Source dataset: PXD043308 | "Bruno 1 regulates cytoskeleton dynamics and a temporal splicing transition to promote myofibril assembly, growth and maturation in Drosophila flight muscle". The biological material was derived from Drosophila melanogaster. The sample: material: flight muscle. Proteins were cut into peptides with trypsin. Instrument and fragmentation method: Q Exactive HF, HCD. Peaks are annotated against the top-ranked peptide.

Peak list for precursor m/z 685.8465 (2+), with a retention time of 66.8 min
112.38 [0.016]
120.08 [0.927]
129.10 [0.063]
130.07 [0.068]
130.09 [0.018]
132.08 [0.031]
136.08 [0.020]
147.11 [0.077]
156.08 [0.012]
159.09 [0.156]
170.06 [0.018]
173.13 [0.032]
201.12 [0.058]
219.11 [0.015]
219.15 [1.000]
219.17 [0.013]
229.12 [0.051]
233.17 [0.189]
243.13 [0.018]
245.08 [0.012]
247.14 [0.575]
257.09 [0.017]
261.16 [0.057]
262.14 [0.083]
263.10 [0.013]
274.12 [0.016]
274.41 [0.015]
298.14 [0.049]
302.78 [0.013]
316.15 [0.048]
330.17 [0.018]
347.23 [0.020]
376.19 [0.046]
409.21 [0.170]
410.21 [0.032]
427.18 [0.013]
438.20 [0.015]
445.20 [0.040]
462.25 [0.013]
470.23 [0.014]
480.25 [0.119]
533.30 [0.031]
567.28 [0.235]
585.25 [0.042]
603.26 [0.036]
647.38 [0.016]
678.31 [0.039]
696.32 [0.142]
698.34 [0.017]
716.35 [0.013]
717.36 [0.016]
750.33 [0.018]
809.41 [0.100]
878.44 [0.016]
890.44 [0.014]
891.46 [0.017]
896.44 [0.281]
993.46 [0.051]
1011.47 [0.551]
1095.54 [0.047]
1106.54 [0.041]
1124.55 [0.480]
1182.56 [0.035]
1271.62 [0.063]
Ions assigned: 219.15 a2, 120.08 immonium F, 247.14 b2, 1011.47 y9, 1124.55 y10, 896.44 y8, 567.28 y5, 233.17 int. FI-28, 409.21 y3, 696.32 y6, 480.25 y4, 809.41 y7, 262.14 y2, 147.11 y1, 129.10 y1-18, 1271.62 y11, 201.12 int. SL, 261.16 int. FI, 229.12 int. ID, 993.46 y9-18, 298.14 int. IDS-18, 316.15 int. IDS, 376.19 int. FID, 1106.54 y10-18, 678.31 y6-18, 173.13 int. SL-28, 130.09 y1-17, 243.13 int. LE, 330.17 int. SLE, 878.44 y8-18, 219.11 int. AF, 263.10 int. FD
Candidates, best first:
  VFIDSLESAFDK - high
Chemical formula: C63H95N13O21; Theoretical neutral mass: 1369.6765 Da; Bonds covered: 11 of 11; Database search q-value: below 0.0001; Species: Drosophila melanogaster; Observed mass: 1369.678 Da